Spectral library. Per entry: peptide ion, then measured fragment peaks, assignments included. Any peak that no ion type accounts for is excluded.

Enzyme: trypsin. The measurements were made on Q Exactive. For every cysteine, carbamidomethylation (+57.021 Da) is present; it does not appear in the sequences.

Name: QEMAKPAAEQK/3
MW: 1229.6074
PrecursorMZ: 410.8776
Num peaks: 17
101.072 41 a1
104.053 152 imm M
129.103 999 y1-H2O
130.086 83 y1-NH3
147.113 46 y1
240.098 155 b2-H2O
240.134 76 internal PAA
258.107 40 b2
258.145 68 y2-NH3
275.171 47 y2
322.175 138 y6++
369.177 96 internal PAAE
371.138 40 b3-H2O
442.171 38 b4-H2O
475.251 54 y4
546.288 80 y5
643.340 387 y6
Reliability: 0.99

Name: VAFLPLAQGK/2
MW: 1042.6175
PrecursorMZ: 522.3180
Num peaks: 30
101.071 33 imm Q
120.082 999 imm F
129.103 94 y1-H2O
130.086 28 y1-NH3
143.118 239 a2
147.113 50 y1
158.093 19 internal QG-CO
171.113 378 b2
183.150 157 internal LP-CO
186.089 16 internal QG
191.119 48 internal AF-CO
200.103 28 internal AQ
204.135 115 y2
211.145 161 internal LP
219.113 52 internal AF
233.165 152 internal FL-CO
261.160 55 internal FL
282.182 141 internal PLA
314.182 83 y3-H2O
315.166 146 y3-NH3
318.182 192 b3
332.194 126 y3
386.203 15 y4-NH3
403.231 259 y4
410.241 134 internal PLAQ
429.253 13 internal AFLP
516.316 66 y5
613.370 799 y6
726.458 69 y7
873.519 25 y8
Reliability: 0.99

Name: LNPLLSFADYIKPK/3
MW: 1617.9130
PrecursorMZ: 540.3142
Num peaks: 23
120.081 999 imm F
129.103 962 y1-H2O
130.086 67 y1-NH3
136.076 716 imm Y
147.113 226 y1
200.140 211 a2
211.108 299 b2-NH3
226.156 204 y2-H2O
228.134 390 b2
244.166 790 y2
308.162 76 b3-NH3
324.228 103 internal PLL
325.188 44 b3
330.182 68 internal LSF-H2O
334.138 94 internal FAD
348.192 45 internal LSF
350.136 147 internal ADY
372.260 243 y3
485.348 75 y4
648.409 97 y5
763.429 103 y6
834.474 104 y7
1068.564 102 y9
Reliability: 0.99